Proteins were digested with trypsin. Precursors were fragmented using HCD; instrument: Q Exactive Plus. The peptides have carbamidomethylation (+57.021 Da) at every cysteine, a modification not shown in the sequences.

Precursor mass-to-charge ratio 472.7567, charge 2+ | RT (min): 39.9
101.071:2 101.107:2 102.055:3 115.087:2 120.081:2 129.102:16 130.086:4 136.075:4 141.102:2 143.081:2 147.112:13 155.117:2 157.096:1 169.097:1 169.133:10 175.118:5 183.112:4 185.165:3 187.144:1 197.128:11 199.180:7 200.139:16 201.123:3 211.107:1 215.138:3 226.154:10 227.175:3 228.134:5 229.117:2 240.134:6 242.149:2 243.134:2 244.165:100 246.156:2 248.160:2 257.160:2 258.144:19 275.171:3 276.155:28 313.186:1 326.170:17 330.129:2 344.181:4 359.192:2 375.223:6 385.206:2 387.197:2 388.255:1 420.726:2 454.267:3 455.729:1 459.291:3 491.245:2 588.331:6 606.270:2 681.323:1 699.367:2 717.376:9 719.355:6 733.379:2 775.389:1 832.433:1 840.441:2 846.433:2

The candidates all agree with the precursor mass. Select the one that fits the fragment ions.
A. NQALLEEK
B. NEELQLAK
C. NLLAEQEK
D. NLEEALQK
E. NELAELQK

Selected: D, NLEEALQK. Matched b and y ions: 2 for A, 2 for B, 5 for C, 8 for D and 4 for E.

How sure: confident
Fragment annotation:
147.112 → y1
275.171 → y2
388.255 → y3
459.291 → y4
588.331 → y5
717.376 → y6
359.192 → y6^2+
228.134 → b2
129.102 → y1-H2O
130.086 → y1-NH3
257.160 → y2-H2O
258.144 → y2-NH3
699.367 → y6-H2O
211.107 → b2-NH3
200.139 → a2
313.186 → int ALQ
330.129 → int EEA
101.071 → immonium Q
101.107 → immonium K
102.055 → immonium E